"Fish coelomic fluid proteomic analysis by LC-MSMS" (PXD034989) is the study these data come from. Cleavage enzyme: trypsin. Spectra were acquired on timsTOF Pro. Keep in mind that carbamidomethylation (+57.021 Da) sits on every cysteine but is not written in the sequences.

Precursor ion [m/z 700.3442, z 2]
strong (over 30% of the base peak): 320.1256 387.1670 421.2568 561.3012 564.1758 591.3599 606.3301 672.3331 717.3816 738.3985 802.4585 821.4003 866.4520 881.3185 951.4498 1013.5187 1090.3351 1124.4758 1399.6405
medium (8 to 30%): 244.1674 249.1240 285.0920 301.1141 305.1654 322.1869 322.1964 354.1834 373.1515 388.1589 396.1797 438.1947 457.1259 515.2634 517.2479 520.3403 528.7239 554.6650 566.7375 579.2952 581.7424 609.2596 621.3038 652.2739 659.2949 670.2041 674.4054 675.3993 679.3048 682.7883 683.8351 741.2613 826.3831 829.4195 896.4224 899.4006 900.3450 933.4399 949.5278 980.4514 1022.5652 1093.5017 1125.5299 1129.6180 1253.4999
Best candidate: SGQNFQM[+15.9949]AVVFR, probability 0.99
Modifications: oxidation on M7 | Chemical formula: C61H94N18O18S | Theoretical neutral mass: 1398.6714 Da | Precursor error: +1.7 ppm | Bonds covered: 6 of 11 | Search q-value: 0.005 | Neutral mass: 1398.674 Da
Explained peaks: {"322.1869": "y2 +FR", "421.2568": "y3 +V", "591.3599": "y5 +AV", "738.3985": "y6 +M[+15.9949]", "866.4520": "y7 +Q", "1013.5187": "y8 +F", "387.1670": "b4", "305.1654": "y2-17", "802.4585": "y7-64", "949.5278": "y8-64"}